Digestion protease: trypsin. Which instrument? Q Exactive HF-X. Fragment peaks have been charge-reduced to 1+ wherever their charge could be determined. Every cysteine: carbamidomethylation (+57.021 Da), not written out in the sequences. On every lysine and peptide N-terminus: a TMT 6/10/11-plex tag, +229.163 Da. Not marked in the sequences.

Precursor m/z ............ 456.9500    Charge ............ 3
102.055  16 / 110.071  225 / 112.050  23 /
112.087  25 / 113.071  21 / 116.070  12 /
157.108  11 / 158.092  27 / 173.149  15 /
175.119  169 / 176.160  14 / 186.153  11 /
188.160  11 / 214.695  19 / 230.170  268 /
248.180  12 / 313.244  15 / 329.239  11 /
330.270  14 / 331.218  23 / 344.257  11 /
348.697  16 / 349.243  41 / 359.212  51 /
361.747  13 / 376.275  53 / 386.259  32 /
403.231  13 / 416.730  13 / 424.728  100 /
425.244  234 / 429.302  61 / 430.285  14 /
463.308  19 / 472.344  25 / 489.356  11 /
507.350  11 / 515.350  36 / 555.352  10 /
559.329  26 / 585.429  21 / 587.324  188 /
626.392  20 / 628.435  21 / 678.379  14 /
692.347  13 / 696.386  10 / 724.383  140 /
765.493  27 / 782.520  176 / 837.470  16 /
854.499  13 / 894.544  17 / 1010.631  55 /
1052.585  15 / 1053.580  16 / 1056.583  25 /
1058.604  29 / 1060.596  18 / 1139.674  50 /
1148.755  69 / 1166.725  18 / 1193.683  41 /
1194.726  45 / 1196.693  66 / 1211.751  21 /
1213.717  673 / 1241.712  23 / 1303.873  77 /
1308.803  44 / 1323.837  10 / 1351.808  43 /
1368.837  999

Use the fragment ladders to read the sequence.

The precursor is at m/z 456.9500, its charge is 3+, and its neutral mass is 1367.828 Da.

y ladder, starting at 19.018 for water plus a proton, read from the C-terminus:
y1 175.119: +156.101 = R
y? 782.520: +607.401 = a stretch of undetermined residues
y? 1010.631: +228.111 = possibly D + L/I, or E + V, or M + P (order not shown)
Interval from the last y ion to the full peptide (MH+): 358.20 = E with the terminal +229.16

b ions read from the N-terminal end; the starting point is a proton (1.007):
b1 359.212: +358.205 = E with the terminal +229.16
b3 587.324: +228.112 = possibly D + L/I, or E + V, or M + P (order not shown)
b4 724.383: +137.059 = H
b5 837.470: +113.087 = L/I
b6 1194.726: +357.256 = K(+229.16)
Last b -> MH+ - H2O (whole peptide): 156.10 = R

That gives E(228.112 Da)HLKR; these steps do not settle the rest. Each L may be isoleucine.

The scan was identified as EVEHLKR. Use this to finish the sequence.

228.112 Da is VE, whose residues add up to 228.111.
Peptide mass: 1367.829 Da (calculated).

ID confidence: strong
Annotation: 102.055: E immonium | 110.071: H immonium | 112.087: R-NH3 immonium | 157.108: y1-H2O | 158.092: y1-NH3 | 175.119: y1 | 230.170: whole tag | 331.218: a1 | 359.212: b1 | 430.285: a2 | 515.350: y2-NH3 | 559.329: a3 | 587.324: b3 | 628.435: y3-NH3 | 696.386: a4 | 724.383: b4 | 765.493: y4-NH3 | 782.520: y4 | 837.470: b5 | 894.544: y5-NH3 | 1010.631: y6 | 1166.725: a6 | 1194.726: b6 | 1368.837: precursor